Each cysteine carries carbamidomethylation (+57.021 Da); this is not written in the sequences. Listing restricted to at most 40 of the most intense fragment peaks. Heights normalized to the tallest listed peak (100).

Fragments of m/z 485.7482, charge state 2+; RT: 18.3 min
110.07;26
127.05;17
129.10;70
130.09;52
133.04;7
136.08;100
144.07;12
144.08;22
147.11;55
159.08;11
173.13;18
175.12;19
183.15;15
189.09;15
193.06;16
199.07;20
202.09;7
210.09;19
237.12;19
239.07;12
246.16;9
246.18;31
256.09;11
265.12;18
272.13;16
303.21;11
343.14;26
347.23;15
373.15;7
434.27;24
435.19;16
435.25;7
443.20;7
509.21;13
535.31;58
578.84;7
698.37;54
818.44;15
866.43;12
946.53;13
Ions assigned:
| m/z | ion |
|---|---|
| 147.11 | y1 |
| 246.18 | y2 |
| 347.23 | y3 |
| 434.27 | y4 |
| 535.31 | y5 |
| 698.37 | y6 |
| 129.10 | y1-H2O |
| 130.09 | y1-NH3 |
| 256.09 | b3-NH3 |
| 144.08 | a2 |
| 159.08 | internal-GT |
| 189.09 | internal-TS |
| 237.12 | internal-TY-CO |
| 265.12 | internal-TY |
| 136.08 | Y immonium |
Peptide call: NGTYTSTVK
ID confidence: 99%
Other contenders: none in contention
PTMs: none
Elemental formula: C41H67N11O16
Monoisotopic mass: 969.4767 Da
Precursor error: +5.3 ppm
Intensity explained: 62%
Bonds covered: 6 of 8
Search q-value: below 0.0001
From protein: Urocanate reductase (FUT82_04145, A0A0B7GRK1)
Position in protein: 34-42

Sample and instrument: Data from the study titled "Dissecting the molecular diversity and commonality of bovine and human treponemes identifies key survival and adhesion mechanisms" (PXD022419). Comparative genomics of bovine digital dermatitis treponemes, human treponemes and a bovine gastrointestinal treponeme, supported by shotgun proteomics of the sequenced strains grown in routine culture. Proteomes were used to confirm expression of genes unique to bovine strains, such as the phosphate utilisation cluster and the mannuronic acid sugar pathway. Conditions of this sample: material: cell pellet. Peptides were generated by digestion with trypsin. Spectra from Q Exactive.